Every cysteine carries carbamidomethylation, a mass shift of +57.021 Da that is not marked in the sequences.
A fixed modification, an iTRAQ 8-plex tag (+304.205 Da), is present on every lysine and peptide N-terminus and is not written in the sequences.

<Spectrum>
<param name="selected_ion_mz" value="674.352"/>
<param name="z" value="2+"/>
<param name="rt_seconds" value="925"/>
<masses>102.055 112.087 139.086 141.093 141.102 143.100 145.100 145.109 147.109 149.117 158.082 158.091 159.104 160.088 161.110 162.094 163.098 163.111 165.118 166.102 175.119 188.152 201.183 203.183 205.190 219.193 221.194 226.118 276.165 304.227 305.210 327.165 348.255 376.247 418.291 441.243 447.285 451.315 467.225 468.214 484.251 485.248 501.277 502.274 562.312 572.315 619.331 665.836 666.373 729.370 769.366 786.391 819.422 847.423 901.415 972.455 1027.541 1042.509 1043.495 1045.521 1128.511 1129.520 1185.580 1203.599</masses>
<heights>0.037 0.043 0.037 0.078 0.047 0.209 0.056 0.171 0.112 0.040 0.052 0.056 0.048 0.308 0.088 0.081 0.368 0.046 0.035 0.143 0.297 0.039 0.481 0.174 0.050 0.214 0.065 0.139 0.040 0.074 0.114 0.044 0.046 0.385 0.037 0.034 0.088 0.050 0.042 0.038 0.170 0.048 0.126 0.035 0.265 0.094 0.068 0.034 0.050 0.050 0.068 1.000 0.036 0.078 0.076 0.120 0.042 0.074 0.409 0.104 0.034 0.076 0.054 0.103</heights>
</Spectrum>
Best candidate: AADGPMPQTR
Certainty: 99%
Close rivals: -
Chemical formula: C49[13C]7H94N17[15N]O18S; Intensity explained: 41%; Backbone bonds with an ion: 7 of 9; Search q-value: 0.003; Organism: Microcystis aeruginosa; Peptide ends: one end was not made by the enzyme; Residues whose order the peaks leave open: P5-M6, P7-Q8
Interpreted peaks:
mz,ion
112.087,Imm-R-NH3
158.091,y1-NH3
175.119,y1
276.165,y2
305.210,intact tag
327.165,internal-PQT
348.255,a1
376.247,b1
447.285,b2
484.251,y4-NH3
501.277,y4
562.312,b3
619.331,b4
665.836,p-NH3^2+
729.370,y6
769.366,y7-NH3
786.391,y7
847.423,b6
901.415,y8
972.455,y9

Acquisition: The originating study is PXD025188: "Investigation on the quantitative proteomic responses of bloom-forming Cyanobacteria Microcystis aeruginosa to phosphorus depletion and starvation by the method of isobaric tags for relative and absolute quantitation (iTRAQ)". This sample is of Microcystis aeruginosa origin. Sample details: strain: FACHB-905; material: cells; medium: BG-11 with varied phosphorus; time: 7 days; mixed conditions: phosphorus 5.4 mg/L (2 replicates), 0.054 mg/L (3 replicates), 0 mg/L (3 replicates); fraction: SCX fraction 5. Digestion of the proteins employed trypsin. These are HCD spectra acquired on Q Exactive HF.